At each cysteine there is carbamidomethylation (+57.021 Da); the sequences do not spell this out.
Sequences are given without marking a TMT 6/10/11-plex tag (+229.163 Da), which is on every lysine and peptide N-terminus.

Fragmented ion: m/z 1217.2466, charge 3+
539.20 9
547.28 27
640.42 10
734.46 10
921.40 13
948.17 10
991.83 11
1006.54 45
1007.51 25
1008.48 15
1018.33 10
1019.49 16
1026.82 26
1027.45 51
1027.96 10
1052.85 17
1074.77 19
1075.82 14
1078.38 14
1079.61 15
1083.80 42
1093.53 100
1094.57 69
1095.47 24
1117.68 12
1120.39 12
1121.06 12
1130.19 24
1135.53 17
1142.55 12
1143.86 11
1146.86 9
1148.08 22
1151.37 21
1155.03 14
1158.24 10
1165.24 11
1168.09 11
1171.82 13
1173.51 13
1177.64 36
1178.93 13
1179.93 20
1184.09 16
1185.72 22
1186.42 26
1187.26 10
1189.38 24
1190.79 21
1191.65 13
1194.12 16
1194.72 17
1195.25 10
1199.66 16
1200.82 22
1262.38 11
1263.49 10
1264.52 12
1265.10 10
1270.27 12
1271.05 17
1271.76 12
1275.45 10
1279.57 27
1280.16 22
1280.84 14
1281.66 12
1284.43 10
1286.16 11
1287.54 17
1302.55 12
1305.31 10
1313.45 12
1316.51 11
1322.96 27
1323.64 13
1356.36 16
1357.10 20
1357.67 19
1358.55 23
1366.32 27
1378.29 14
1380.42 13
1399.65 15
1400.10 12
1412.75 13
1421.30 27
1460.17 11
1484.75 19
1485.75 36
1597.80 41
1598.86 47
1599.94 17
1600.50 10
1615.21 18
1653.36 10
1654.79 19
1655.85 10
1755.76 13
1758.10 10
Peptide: VFAWGMGTNYQLGTGQDEDAWSPVEM(ox)TGK
Match probability: 90%
Calculated monoisotopic mass: 3648.7271 Da; Error: -2.5 ppm; Intensity explained: 32%; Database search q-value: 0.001; Organism: Mus musculus; Neutral mass: 3648.718 Da
Annotated peaks: {"547.28": "b3", "640.42": "y9++", "921.40": "b6", "948.17": "y15++", "1006.54": "y7", "1007.51": "y7 M+1", "1027.45": "y17++", "1079.61": "b8", "1083.80": "y18++", "1093.53": "y8", "1094.57": "y8 M+1", "1279.57": "y9", "1286.16": "y21++", "1484.75": "b11", "1597.80": "b12", "1598.86": "b12 M+1", "1654.79": "b13", "1655.85": "b13 M+1", "1755.76": "b14"}

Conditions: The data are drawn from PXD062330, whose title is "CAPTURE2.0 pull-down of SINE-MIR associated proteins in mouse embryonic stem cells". The sample comes from Mus musculus. Sample details: strain: embryonic stem cells; material: cells; extract: CAPTURE2.0 biotin pull-down (biotinylated dCas9 with MIR-targeting sgRNAs). The proteins underwent trypsin digestion. Instrument: Orbitrap Eclipse; fragmentation: CID. Low-resolution MS/MS; allow 0.5 m/z on fragment masses.